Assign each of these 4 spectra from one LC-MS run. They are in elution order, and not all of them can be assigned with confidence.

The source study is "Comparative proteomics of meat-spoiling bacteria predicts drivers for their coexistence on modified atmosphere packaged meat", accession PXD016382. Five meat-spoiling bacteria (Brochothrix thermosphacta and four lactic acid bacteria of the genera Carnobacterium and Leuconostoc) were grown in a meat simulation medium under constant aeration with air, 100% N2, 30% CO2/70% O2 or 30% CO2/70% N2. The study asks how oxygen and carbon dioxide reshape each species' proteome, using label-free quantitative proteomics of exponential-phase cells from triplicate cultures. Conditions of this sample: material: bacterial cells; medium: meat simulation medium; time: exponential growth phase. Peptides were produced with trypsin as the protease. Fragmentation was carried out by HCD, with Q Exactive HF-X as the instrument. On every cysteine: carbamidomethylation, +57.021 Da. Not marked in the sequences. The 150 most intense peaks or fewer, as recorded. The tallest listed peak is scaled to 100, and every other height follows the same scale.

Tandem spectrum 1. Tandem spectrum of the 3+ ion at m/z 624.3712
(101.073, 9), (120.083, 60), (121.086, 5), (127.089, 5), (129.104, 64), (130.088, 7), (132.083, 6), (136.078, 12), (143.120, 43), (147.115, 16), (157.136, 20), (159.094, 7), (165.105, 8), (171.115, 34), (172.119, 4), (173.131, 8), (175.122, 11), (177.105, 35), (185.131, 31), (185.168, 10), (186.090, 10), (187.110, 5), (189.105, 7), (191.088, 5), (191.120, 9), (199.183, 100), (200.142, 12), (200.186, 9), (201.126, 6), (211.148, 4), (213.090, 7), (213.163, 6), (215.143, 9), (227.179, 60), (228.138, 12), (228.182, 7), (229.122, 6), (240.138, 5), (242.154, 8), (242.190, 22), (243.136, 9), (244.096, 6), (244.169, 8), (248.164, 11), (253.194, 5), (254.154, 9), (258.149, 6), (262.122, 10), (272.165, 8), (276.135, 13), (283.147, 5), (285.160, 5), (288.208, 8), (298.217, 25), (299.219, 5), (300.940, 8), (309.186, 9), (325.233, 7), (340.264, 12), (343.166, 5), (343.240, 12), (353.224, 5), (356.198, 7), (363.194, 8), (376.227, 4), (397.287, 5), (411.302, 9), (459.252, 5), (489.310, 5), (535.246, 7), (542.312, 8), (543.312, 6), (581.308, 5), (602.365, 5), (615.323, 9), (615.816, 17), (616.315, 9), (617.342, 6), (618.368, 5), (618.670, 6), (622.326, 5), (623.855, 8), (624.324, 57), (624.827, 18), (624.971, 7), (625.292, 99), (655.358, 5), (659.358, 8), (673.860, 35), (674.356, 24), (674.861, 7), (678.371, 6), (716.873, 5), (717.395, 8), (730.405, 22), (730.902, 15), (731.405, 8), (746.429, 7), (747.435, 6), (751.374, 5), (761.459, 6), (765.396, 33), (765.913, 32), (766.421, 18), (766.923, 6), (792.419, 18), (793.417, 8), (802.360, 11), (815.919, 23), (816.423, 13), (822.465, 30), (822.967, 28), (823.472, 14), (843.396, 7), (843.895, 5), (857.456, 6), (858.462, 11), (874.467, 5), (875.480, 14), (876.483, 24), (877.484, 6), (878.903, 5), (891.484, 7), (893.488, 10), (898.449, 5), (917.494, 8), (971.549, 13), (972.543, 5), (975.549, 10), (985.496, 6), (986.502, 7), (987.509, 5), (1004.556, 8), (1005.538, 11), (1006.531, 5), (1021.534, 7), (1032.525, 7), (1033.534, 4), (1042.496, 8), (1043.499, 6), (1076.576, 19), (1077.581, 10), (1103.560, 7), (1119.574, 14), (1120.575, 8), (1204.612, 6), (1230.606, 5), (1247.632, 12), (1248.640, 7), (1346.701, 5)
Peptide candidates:
- LILAIVQDQDSGKLQTK with an M+1 precursor: very high, 99%
PTMs: none
Elemental formula: C82H144N22O27
Backbone bonds with an ion: 13 of 16
Protein: Signal transduction receptor, cyclic di-AMP binding (darA, A0A1D2KF89)
Residues: 3-19
Order not shown by the fragments: S11-K13
Fragment assignments:
| m/z | ion |
|---|---|
| 101.07 | immonium Q |
| 129.10 | y1-H2O |
| 130.09 | y1-NH3 |
| 147.12 | y1 |
| 199.18 | a2 |
| 200.19 | a2 isotope |
| 227.18 | b2 |
| 228.18 | b2 isotope |
| 248.16 | y2 |
| 298.22 | int. ILA |
| 299.22 | int. ILA isotope |
| 340.26 | b3 |
| 343.17 | int. VQD |
| 376.23 | y3 |
| 397.29 | int. LAIV |
| 411.30 | b4 |
| 489.31 | y4 |
| 615.32 | y11-H2O^2 |
| 615.82 | y11-NH3^2 |
| 616.32 | y11-NH3^2 isotope |
| 618.37 | prec-NH3^3 |
| 673.86 | y12^2 |
| 674.36 | y12^2 isotope |
| 674.86 | y12^2 2nd isotope |
| 730.41 | y13^2 |
| 730.90 | y13^2 isotope |
| 731.41 | y13^2 2nd isotope |
| 761.46 | y7 |
| 765.91 | y14^2 |
| 766.42 | y14^2 isotope |
| 766.92 | y14^2 2nd isotope |
| 822.47 | y15^2 |
| 822.97 | y15^2 isotope |
| 823.47 | y15^2 2nd isotope |
| 858.46 | y8-H2O |
| 876.48 | y8 |
| 877.48 | y8 isotope |
| 1004.56 | y9 |
| 1119.57 | y10 |
| 1120.58 | y10 isotope |
| 1230.61 | y11-NH3 |
| 1247.63 | y11 |
| 1248.64 | y11 isotope |
| 1346.70 | y12 |

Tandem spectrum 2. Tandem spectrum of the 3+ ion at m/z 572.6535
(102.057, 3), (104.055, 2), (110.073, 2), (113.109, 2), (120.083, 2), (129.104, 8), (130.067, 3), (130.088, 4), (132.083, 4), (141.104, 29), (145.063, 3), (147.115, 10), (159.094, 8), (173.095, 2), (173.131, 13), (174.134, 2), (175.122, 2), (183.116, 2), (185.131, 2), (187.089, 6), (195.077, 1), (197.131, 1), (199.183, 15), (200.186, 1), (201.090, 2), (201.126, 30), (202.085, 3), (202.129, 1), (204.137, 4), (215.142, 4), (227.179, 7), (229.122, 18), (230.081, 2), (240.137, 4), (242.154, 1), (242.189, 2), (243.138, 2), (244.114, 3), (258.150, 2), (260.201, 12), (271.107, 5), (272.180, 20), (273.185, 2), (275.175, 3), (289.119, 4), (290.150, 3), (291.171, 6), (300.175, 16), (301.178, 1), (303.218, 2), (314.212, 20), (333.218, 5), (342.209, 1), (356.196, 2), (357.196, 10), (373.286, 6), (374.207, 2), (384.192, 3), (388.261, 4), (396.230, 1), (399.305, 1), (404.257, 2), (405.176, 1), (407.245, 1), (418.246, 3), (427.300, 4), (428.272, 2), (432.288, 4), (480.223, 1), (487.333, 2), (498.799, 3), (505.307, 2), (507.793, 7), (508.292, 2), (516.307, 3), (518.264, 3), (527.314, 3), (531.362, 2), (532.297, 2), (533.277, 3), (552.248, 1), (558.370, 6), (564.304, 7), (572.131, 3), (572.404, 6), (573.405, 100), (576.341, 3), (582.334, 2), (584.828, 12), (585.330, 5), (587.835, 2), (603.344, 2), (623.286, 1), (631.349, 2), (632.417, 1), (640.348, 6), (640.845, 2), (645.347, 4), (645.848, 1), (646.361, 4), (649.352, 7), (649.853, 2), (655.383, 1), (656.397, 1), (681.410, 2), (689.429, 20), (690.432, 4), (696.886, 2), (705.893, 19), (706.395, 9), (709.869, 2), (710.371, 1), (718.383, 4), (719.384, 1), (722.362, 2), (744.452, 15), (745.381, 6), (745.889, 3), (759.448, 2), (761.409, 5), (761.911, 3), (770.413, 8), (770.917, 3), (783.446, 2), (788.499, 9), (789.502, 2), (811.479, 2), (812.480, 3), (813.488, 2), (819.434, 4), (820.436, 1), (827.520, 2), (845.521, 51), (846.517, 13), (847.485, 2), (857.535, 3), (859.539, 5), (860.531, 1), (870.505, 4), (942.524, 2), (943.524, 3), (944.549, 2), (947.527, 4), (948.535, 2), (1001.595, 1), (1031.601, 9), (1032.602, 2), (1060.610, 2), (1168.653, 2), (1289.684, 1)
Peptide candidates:
- LLAEN(+0.98)NLTSLIDDRK: moderate, 80%
- LLAENN(+0.98)LTSLIDDRK: very low, 5%
Positional isomers that this scan does not fully resolve.
Protein: Proline--tRNA ligase (proS, A0A2X0R1A9)
Residues: 495-509
Fragment assignments for the leading candidate:
| m/z | ion |
|---|---|
| 102.06 | immonium E |
| 129.10 | y1-H2O |
| 130.09 | y1-NH3 |
| 147.12 | y1 |
| 199.18 | a2 |
| 200.19 | a2 isotope |
| 227.18 | b2 |
| 303.22 | y2 |
| 418.25 | y3 |
| 533.28 | y4 |
| 587.84 | y10^2 |
| 645.35 | y11^2 |
| 645.85 | y11^2 isotope |
| 646.36 | y5 |
| 709.87 | y12^2 |
| 710.37 | y12^2 isotope |
| 745.38 | y13^2 |
| 745.89 | y13^2 isotope |
| 759.45 | y6 |
| 947.53 | y8 |
| 948.54 | y8 isotope |
| 1060.61 | y9 |
| 1289.68 | y11 |

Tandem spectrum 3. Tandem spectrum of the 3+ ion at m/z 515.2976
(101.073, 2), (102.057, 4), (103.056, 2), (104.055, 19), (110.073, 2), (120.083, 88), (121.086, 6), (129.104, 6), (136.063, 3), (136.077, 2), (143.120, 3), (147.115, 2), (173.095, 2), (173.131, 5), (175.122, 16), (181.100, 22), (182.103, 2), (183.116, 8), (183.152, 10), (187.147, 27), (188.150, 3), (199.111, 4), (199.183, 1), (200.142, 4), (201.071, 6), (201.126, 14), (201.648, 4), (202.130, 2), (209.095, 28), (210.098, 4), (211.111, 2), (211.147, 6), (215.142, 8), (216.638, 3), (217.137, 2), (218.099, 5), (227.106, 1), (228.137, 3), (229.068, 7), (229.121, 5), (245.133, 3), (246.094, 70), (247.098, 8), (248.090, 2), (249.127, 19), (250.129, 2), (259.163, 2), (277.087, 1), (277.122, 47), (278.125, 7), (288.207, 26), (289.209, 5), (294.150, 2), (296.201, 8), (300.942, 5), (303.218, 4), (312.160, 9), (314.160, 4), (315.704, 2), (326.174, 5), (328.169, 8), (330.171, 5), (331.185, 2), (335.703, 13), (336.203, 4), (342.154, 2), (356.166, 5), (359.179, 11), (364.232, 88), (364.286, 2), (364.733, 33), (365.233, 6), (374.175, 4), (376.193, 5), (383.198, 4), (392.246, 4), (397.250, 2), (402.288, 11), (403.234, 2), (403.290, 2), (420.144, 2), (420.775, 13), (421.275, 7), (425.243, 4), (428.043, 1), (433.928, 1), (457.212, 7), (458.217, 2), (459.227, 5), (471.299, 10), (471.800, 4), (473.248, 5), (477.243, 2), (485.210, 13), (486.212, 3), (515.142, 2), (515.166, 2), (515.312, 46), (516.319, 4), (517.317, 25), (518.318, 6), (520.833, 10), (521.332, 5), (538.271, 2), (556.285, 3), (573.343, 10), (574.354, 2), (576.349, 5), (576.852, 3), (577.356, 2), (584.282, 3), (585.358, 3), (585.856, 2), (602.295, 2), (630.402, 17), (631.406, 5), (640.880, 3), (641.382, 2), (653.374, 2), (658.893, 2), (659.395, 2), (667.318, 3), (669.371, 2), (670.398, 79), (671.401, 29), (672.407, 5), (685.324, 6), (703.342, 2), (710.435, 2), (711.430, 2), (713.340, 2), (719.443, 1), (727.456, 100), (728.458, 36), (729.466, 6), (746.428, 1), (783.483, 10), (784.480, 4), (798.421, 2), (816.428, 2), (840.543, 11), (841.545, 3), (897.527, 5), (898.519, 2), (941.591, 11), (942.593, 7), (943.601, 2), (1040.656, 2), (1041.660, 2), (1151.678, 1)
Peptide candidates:
- EPFEVTLPLDVKR with an M+1 precursor: very high, 99%
PTMs: none
Elemental formula: C71H115N17O21
Backbone bonds with an ion: 11 of 12
Protein: Phenylalanine--tRNA ligase beta subunit (pheT, A0A1D2L887)
Residues: 409-421
Order not shown by the fragments: E1-P2
Fragment assignments:
| m/z | ion |
|---|---|
| 102.06 | a1 |
| 120.08 | immonium F |
| 121.09 | immonium F isotope |
| 173.13 | int. VT-CO |
| 175.12 | y1 |
| 183.12 | int. VT-H2O |
| 183.15 | int. LP-CO |
| 187.15 | int. TL-CO |
| 188.15 | int. TL-CO isotope |
| 199.11 | a2 |
| 201.13 | int. VT |
| 201.65 | y3^2 |
| 202.13 | int. VT isotope |
| 209.10 | b2-H2O |
| 210.10 | b2-H2O isotope |
| 211.11 | int. EV-H2O |
| 211.15 | int. LP |
| 215.14 | int. TL |
| 217.14 | int. PF-CO |
| 227.11 | b2 |
| 229.12 | int. EV |
| 245.13 | int. PF |
| 249.13 | int. FE-CO |
| 250.13 | int. FE-CO isotope |
| 259.16 | y4^2 |
| 277.12 | int. FE |
| 278.13 | int. FE isotope |
| 303.22 | y2 |
| 312.16 | int. EVT-H2O |
| 315.70 | y5^2 |
| 326.17 | int. PLD |
| 330.17 | int. EVT |
| 356.17 | b3-H2O |
| 364.23 | y6^2 |
| 364.73 | y6^2 isotope |
| 365.23 | y6^2 2nd isotope |
| 374.18 | b3 |
| 376.19 | int. FEV |
| 402.29 | y3 |
| 403.29 | y3 isotope |
| 420.78 | y7^2 |
| 421.28 | y7^2 isotope |
| 425.24 | int. PLDV |
| 471.30 | y8^2 |
| 471.80 | y8^2 isotope |
| 473.25 | int. PFEV |
| 477.24 | int. FEVT |
| 485.21 | b4-H2O |
| 486.21 | b4-H2O isotope |
| 517.32 | y4 |
| 518.32 | y4 isotope |
| 520.83 | y9^2 |
| 521.33 | y9^2 isotope |
| 576.35 | y10-H2O^2 |
| 576.85 | y10-H2O^2 isotope |
| 577.36 | y10-H2O^2 2nd isotope |
| 584.28 | b5-H2O |
| 585.36 | y10^2 |
| 585.86 | y10^2 isotope |
| 602.30 | b5 |
| 630.40 | y5 |
| 631.41 | y5 isotope |
| 658.89 | y11^2 |
| 659.40 | y11^2 isotope |
| 685.32 | b6-H2O |
| 703.34 | b6 |
| 710.44 | y6-NH3 |
| 727.46 | y6 |
| 728.46 | y6 isotope |
| 729.47 | y6 2nd isotope |
| 798.42 | b7-H2O |
| 816.43 | b7 |
| 840.54 | y7 |
| 841.55 | y7 isotope |
| 941.59 | y8 |
| 942.59 | y8 isotope |
| 943.60 | y8 2nd isotope |
| 1040.66 | y9 |
| 1041.66 | y9 isotope |

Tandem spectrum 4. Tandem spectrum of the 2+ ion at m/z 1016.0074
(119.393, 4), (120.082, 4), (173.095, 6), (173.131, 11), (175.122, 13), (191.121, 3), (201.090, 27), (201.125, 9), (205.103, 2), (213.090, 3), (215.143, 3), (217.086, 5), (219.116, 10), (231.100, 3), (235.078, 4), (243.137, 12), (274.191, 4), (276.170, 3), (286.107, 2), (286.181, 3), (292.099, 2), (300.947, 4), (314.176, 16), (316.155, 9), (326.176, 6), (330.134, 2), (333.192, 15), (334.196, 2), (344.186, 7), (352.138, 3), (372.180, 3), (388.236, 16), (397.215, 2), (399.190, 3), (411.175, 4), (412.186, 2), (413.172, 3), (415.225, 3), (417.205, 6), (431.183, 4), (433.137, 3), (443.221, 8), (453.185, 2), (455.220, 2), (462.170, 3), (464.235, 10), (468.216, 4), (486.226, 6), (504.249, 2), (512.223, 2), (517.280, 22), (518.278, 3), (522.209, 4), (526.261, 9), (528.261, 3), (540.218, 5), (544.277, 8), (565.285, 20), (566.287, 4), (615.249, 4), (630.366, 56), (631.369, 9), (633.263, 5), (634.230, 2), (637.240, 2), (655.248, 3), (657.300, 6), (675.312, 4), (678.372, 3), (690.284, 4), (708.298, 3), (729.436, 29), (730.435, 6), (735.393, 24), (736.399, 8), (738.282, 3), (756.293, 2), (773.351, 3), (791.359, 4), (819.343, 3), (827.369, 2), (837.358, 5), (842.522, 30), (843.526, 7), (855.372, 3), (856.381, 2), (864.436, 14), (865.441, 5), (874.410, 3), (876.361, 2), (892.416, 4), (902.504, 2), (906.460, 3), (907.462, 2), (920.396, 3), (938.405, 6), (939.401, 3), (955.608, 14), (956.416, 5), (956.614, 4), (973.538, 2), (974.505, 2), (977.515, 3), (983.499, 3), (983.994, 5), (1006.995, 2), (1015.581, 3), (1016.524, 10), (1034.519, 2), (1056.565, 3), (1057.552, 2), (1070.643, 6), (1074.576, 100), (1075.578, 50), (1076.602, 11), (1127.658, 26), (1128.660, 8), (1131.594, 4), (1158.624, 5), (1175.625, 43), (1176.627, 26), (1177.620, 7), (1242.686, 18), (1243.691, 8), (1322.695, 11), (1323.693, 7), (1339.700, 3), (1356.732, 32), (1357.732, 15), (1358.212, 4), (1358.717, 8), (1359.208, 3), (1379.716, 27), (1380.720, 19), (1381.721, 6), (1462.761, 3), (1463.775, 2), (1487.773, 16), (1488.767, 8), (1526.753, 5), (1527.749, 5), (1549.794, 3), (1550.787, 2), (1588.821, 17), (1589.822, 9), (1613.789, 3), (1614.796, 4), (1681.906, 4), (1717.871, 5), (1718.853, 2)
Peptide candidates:
- SLDTSM(+15.99)GFTPLEGLTMGTR with an M+1 precursor: high, 90%
PTMs: oxidation on M6
Elemental formula: C85H140N22O31S2
Backbone bonds with an ion: 17 of 18
Protein: Acetate kinase (ackA, A0A1D2LLN0)
Residues: 222-240
Order not shown by the fragments: S1-L2
Fragment assignments:
| m/z | ion |
|---|---|
| 120.08 | immonium F |
| 173.13 | a2 |
| 175.12 | y1 |
| 201.13 | b2 |
| 276.17 | y2 |
| 292.10 | int. SM(+15.99)G |
| 316.16 | b3 |
| 333.19 | y3 |
| 334.20 | y3 isotope |
| 352.14 | int. M(+15.99)GF |
| 397.22 | int. PLEG |
| 399.19 | b4-H2O |
| 417.21 | b4 |
| 453.19 | int. M(+15.99)GFT |
| 464.24 | y4 |
| 486.23 | b5-H2O |
| 565.29 | y5 |
| 566.29 | y5 isotope |
| 633.26 | b6-H2O |
| 678.37 | y6 |
| 690.28 | b7-H2O |
| 708.30 | b7 |
| 735.39 | y7 |
| 736.40 | y7 isotope |
| 827.37 | a8 |
| 837.36 | b8-H2O |
| 855.37 | b8 |
| 856.38 | b8 isotope |
| 864.44 | y8 |
| 865.44 | y8 isotope |
| 892.42 | b9-CH4SO |
| 938.41 | b9-H2O |
| 939.40 | b9-H2O isotope |
| 956.42 | b9 |
| 977.52 | y9 |
| 983.50 | prec-CH4SO^2 |
| 983.99 | prec-CH4SO^2 isotope |
| 1056.57 | y10-H2O |
| 1057.55 | y10-NH3 |
| 1074.58 | y10 |
| 1075.58 | y10 isotope |
| 1175.63 | y11 |
| 1176.63 | y11 isotope |
| 1177.62 | y11 2nd isotope |
| 1322.70 | y12 |
| 1323.69 | y12 isotope |
| 1379.72 | y13 |
| 1380.72 | y13 isotope |
| 1381.72 | y13 2nd isotope |
| 1462.76 | y14-CH4SO |
| 1463.78 | y14-CH4SO isotope |
| 1526.75 | y14 |
| 1527.75 | y14 isotope |
| 1549.79 | y15-CH4SO |
| 1550.79 | y15-CH4SO isotope |
| 1613.79 | y15 |
| 1614.80 | y15 isotope |